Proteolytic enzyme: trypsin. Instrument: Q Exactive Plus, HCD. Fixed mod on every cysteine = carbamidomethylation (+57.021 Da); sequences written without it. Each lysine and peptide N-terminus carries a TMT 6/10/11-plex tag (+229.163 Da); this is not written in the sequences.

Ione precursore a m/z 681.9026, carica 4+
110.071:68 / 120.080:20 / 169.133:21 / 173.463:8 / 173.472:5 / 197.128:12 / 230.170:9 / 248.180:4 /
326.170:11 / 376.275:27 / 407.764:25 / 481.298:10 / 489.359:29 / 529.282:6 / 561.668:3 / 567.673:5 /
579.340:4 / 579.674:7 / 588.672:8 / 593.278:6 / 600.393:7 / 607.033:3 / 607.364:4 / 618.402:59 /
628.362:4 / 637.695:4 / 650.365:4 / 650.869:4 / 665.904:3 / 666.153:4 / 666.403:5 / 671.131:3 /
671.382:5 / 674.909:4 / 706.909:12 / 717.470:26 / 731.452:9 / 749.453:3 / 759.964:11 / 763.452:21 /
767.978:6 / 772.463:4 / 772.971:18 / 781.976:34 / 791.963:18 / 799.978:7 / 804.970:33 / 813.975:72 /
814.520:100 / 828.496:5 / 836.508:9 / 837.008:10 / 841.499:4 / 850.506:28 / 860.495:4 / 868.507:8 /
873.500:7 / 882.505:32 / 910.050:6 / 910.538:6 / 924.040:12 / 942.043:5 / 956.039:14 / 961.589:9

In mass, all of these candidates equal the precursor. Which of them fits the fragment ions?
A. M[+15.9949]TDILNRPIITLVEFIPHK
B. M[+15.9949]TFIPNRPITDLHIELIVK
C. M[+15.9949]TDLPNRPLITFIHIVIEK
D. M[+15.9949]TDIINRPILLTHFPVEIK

D.

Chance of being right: 0.99
Annotated peaks: 814.52 (y5); 813.98 (b12²⁺); 110.07 (immonium H); 618.40 (y3); 804.97 (b12-H2O²⁺); 882.51 (b13²⁺); 489.36 (y2); 376.28 (y1); 717.47 (y4); 407.76 (y5²⁺); 763.45 (b11²⁺); 169.13 (int(PV-CO)); 120.08 (immonium F); 956.04 (b14²⁺); 706.91 (b10²⁺); 197.13 (int(PV)); 326.17 (int(PVE)); 481.30 (y6²⁺); 961.59 (y6); 230.17 (whole tag); 588.67 (b13³⁺); 600.39 (y3-H2O); 873.50 (b13-H2O²⁺); 593.28 (b3); 529.28 (b3-CH4SO); 666.40 (prec-CH4SO⁴⁺ 13C2); 666.15 (prec-CH4SO⁴⁺ 13C); 650.87 (b9²⁺ 13C); 650.37 (b9²⁺); 637.70 (b14³⁺); 665.90 (prec-CH4SO⁴⁺)